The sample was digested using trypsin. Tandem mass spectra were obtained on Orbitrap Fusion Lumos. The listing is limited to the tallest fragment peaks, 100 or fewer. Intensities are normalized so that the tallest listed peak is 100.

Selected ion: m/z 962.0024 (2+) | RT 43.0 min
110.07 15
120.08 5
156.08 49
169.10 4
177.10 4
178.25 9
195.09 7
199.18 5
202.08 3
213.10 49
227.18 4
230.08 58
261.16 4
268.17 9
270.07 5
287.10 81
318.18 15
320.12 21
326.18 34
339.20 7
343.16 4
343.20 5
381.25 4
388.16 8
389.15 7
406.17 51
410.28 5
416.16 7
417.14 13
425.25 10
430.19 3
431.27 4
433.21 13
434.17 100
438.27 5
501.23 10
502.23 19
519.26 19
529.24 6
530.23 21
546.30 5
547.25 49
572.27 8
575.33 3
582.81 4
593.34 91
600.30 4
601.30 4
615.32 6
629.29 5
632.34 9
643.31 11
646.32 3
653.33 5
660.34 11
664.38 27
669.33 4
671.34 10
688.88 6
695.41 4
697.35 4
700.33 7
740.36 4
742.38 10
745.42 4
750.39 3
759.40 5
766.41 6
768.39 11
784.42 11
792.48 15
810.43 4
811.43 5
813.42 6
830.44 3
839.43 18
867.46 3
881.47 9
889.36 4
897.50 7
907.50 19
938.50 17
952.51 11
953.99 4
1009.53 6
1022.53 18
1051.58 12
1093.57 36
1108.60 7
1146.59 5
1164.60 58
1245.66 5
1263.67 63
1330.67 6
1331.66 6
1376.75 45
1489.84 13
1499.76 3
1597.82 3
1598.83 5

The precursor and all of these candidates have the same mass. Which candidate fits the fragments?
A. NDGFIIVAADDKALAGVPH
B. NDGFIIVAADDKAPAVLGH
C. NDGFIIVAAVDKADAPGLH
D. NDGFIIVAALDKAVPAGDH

It's B: NDGFIIVAADDKAPAVLGH. Count of matched b and y ions: 23 for A, 27 for B, 20 for C and 18 for D.

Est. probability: 0.99
Annotated peaks: H immonium at 110.07 | F immonium at 120.08 | y1 at 156.08 | int(AP) at 169.10 | y2-H2O at 195.09 | int(II-CO) at 199.18 | a2 at 202.08 | y2 at 213.10 | int(II) at 227.18 | b2 at 230.08 | int(FI) at 261.16 | int(PAV) at 268.17 | b3-NH3 at 270.07 | b3 at 287.10 | int(GFI) at 318.18 | int(DGF) at 320.12 | y3 at 326.18 | int(APAV) at 339.20 | int(PAVL) at 381.25 | a4 at 406.17 | b4-H2O at 416.16 | b4-NH3 at 417.14 | y4 at 425.25 | int(ADDK) at 430.19 | int(GFII) at 431.27 | int(DGFI) at 433.21 | b4 at 434.17 | int(PAVLG) at 438.27 | a5 at 519.26 | b5-H2O at 529.24 | b5-NH3 at 530.23 | b5 at 547.25 | y12++ at 582.81 | y6 at 593.34 | y13++ at 632.34 | b6-NH3 at 643.31 | b6 at 660.34 | y7 at 664.38 | y14++ at 688.88 | b7-NH3 at 742.38 | y15++ at 745.42 | b7 at 759.40 | y8 at 792.48 | b8-NH3 at 813.42 | b8 at 830.44 | y9 at 907.50 | y10 at 1022.53 | y11 at 1093.57 | y12-H2O at 1146.59 | y12 at 1164.60 | y13-H2O at 1245.66 | y13 at 1263.67 | b13 at 1330.67 | b13 M+1 at 1331.66 | y14 at 1376.75 | y15 at 1489.84 | b16 at 1597.82 | b16 M+1 at 1598.83